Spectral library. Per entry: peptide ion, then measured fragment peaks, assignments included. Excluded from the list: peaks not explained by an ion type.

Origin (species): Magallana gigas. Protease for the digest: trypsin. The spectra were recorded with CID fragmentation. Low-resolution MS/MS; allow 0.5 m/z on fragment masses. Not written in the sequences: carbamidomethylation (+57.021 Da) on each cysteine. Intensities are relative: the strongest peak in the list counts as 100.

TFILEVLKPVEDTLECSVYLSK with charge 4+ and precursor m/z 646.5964
(743.62, 100) b13++; (856.39, 57) y7+; (510.22, 48) y4+;
(734.51, 40) b13-H2O++; (985.51, 35) y8+; (493.41, 34) y8++;
(696.41, 34) y6+; (791.16, 33) b14-H2O++; (428.87, 23) y7++;
(857.34, 22) y7+ isotope; (816.42, 19) b7+; (697.53, 18) y6+ isotope;
(347.38, 16) y3+; (986.39, 16) y8+ isotope; (820.68, 15) y14++;
(1119.27, 15) b19++; (864.71, 15) b15++; (511.31, 14) y4+ isotope;
(944.54, 14) b8+ or b16++; (1037.73, 13) b18++; (549.91, 12) y9++
Conf.: 0.99

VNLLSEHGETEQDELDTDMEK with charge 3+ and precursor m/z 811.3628
(738.30, 100) y6+; (791.48, 89) b14++; (727.01, 70) b13++;
(1053.55, 60) y18++; (997.06, 58) y17++; (1110.11, 48) y19++;
(793.51, 43) b7+; (851.34, 43) y7+; (980.40, 43) y8+;
(1095.46, 42) y9+; (979.46, 38) b9+; (905.55, 35) b16++;
(623.41, 34) y5+; (669.45, 33) b12++; (981.30, 33) y8+ isotope;
(1004.43, 29) b18-H2O++; (776.43, 27) b7-NH3+; (1079.24, 27) b19++;
(739.40, 26) y6+ isotope; (1096.41, 24) y9+ isotope; (1143.61, 23) b20++;
(852.45, 23) y7+ isotope; (1101.15, 23) y19-H2O++
Conf.: 0.99

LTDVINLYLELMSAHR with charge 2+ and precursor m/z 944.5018
(1119.56, 100) y9+; (843.48, 58) y7+; (956.49, 57) y8+;
(1346.70, 53) y11+; (1120.62, 46) y9+ isotope; (714.42, 39) y6+;
(1347.70, 28) y11+ isotope; (601.28, 27) y5+; (1232.65, 27) y10+;
(470.25, 27) y4+; (935.65, 21) precursor-H2O++; (837.64, 20) y14++;
(1459.84, 19) y12+; (957.49, 17) y8+ isotope; (932.64, 17) b8+;
(769.51, 15) b7+; (933.74, 12) b8+ isotope; (1045.52, 12) b9+;
(1233.65, 12) y10+ isotope; (1460.84, 12) y12+ isotope; (779.92, 12) y13++;
(915.59, 11) b8-NH3+; (401.31, 11) a4+; (844.52, 11) y7+ isotope;
(639.36, 10) b6-NH3+; (730.54, 10) y12++; (752.53, 10) b7-NH3+;
(1287.74, 10) b11+; (429.38, 9) b4+; (715.41, 9) y6+ isotope;
(674.04, 9) y11++; (656.44, 8) b6+; (1028.46, 8) b9-NH3+;
(751.42, 8) b7-H2O+; (1157.56, 8) b10-NH3+
Conf.: 0.99

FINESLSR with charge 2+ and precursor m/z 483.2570
(705.33, 100) y6+; (233.15, 37) a2+; (706.35, 36) y6+ isotope;
(474.39, 31) precursor-H2O++; (462.25, 16) y4+; (261.25, 14) b2+;
(375.28, 14) y3+ or b3+; (591.27, 10) y5+ or b5+; (704.20, 6) b6+;
(504.15, 4) b4+; (818.54, 3) y7+; (686.41, 3) b6-H2O+;
(505.26, 1) b4+ isotope
Conf.: 0.99

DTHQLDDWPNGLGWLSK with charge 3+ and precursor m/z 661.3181
(486.46, 100) y9++; (1011.41, 37) b8+; (506.37, 27) b8++;
(477.66, 22) y9-H2O++ or y9-NH3++; (971.54, 21) y9+; (1012.41, 21) b8+ isotope;
(590.37, 14) y5+; (697.05, 12) b12++; (818.59, 10) b14++;
(554.92, 9) b9++; (760.58, 9) y7+; (825.35, 9) b7+;
(972.54, 9) y9+ isotope; (497.48, 9) b8-H2O++; (954.56, 8) y9-NH3+;
(918.54, 8) b16++; (579.49, 7) y10++; (612.04, 7) b10++;
(761.54, 5) y7+ isotope; (347.37, 5) y3+; (591.34, 5) y5+ isotope;
(826.40, 4) b7+ isotope; (710.27, 4) b6+; (955.50, 4) y9-NH3+ isotope;
(703.44, 3) y6+
Conf.: 0.99

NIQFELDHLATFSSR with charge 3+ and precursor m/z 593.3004
(776.10, 100) y13++; (767.17, 54) y13-H2O++; (712.11, 29) y12++;
(703.12, 17) y12-H2O++; (555.54, 11) y14+++ or b9++; (200.16, 10) a2+;
(228.21, 6) b2+; (638.48, 6) y11++; (668.43, 4) y6+;
(356.27, 4) b3+; (496.37, 3) y4+; (349.27, 2) y3+
Conf.: 0.99